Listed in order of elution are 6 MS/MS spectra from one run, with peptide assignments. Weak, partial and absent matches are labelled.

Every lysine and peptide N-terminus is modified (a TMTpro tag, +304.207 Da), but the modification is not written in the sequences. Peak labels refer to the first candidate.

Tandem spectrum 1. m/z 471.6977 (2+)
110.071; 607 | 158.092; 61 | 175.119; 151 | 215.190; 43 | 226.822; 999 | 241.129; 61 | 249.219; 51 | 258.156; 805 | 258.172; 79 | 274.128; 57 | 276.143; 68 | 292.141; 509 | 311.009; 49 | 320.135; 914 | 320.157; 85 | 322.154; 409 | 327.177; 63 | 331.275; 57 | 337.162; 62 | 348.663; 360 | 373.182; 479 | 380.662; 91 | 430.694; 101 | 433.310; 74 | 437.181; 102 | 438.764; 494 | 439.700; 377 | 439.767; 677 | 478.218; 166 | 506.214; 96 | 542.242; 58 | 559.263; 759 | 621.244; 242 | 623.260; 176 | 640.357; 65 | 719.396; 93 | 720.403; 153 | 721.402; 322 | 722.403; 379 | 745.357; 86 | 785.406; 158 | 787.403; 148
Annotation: none made
Sequence: unidentified

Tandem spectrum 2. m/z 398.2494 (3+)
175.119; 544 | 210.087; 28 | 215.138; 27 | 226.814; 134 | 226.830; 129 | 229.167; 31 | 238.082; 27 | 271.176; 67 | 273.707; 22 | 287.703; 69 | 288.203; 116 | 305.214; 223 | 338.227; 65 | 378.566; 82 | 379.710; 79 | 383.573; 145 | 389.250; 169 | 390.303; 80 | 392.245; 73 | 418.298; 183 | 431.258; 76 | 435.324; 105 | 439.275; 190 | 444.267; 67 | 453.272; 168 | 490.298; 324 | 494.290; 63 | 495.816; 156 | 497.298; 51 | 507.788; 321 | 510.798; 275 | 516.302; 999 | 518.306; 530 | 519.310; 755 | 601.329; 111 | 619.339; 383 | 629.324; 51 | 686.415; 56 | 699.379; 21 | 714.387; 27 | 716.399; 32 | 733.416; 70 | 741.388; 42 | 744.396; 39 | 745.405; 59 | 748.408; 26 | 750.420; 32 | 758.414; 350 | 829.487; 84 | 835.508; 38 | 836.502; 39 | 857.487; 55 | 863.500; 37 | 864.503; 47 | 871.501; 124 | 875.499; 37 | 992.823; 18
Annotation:
* 175.12 = y1
* 271.18 = y2-NH3
* 287.70 = b2²⁺
* 288.20 = y2
* 305.21 = whole tag
* 379.71 = y6-NH3²⁺
* 389.25 = y3
* 390.30 = a1
* 392.25 = p-H2O³⁺
* 418.30 = b1
* 444.27 = b5-H2O²⁺
* 453.27 = b5²⁺
* 490.30 = y4
* 601.33 = y5-H2O
* 619.34 = y5
* 686.42 = b3-NH3
* 758.41 = y6-NH3
Sequence: LRETTLR [95%]
Modified residues: only the fixed ones

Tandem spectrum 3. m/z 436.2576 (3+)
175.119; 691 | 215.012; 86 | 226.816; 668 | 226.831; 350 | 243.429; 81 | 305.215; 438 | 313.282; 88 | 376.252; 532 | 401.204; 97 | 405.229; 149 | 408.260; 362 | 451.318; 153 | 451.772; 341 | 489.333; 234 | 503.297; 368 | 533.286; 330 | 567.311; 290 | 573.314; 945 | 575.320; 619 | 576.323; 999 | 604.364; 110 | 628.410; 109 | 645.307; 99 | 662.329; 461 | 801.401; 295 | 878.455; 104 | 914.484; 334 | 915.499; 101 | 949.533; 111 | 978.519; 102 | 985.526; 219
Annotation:
* 175.12 = y1
* 305.22 = whole tag
* 376.25 = b1
* 401.20 = y6-NH3²⁺
* 405.23 = y3
* 451.77 = b5²⁺
* 489.33 = b2
* 533.29 = y4
* 628.41 = b3-NH3
* 645.31 = y5-NH3
* 662.33 = y5
* 801.40 = y6-NH3
* 914.48 = y7-NH3
Sequence: ALREQMVR [95%]
Modified residues: only the fixed ones
From protein: UDP-N-acetylglucosamine--N-acetylmuramyl-(pentapeptide) pyrophosphoryl-undecaprenol N-acetylglucosamine transferase (murG, Q6MIG1)
Residues: 330-337

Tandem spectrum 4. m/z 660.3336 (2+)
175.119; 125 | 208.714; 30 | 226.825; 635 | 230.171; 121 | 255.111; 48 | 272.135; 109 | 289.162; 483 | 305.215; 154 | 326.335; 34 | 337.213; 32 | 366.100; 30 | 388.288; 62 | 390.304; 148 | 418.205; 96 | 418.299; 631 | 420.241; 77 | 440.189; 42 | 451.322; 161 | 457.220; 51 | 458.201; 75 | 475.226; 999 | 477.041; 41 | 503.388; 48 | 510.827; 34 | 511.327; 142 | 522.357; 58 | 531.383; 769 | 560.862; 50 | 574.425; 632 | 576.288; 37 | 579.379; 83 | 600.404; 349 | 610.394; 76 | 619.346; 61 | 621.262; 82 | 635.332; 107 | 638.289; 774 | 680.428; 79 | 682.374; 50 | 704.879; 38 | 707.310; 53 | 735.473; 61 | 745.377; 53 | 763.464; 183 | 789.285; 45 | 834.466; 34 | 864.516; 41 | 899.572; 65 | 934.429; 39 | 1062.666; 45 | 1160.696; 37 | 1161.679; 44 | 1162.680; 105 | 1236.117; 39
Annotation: none made
Sequence: no confident match

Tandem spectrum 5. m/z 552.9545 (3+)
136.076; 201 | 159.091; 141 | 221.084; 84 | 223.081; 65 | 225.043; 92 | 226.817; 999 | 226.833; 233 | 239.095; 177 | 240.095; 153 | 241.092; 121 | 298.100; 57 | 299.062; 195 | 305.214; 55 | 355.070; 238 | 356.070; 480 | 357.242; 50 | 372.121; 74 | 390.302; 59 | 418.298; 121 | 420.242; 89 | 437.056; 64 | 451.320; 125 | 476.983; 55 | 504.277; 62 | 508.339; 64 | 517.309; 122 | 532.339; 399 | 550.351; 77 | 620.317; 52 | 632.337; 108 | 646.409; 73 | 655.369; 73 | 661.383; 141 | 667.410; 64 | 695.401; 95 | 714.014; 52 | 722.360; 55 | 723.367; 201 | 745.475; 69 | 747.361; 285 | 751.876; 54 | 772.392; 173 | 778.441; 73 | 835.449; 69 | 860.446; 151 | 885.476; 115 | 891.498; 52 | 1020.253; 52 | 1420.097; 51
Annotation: none made
Sequence: no peptide assigned

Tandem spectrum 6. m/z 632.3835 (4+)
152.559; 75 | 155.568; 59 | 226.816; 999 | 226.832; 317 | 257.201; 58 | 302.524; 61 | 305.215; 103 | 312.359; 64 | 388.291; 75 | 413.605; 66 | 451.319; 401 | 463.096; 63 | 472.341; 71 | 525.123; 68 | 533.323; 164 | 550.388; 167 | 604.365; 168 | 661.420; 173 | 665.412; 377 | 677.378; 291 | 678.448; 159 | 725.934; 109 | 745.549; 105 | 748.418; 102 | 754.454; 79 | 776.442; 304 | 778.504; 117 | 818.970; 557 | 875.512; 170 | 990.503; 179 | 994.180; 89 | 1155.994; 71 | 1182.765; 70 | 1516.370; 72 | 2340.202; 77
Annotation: none made
Sequence: unidentified

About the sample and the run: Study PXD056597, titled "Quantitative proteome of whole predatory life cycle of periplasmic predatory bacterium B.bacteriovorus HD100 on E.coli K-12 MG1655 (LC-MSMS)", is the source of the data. Sample source (organism): Bdellovibrio bacteriovorus HD100. The peptides result from digestion with trypsin. The peptides were measured on Orbitrap Fusion Lumos.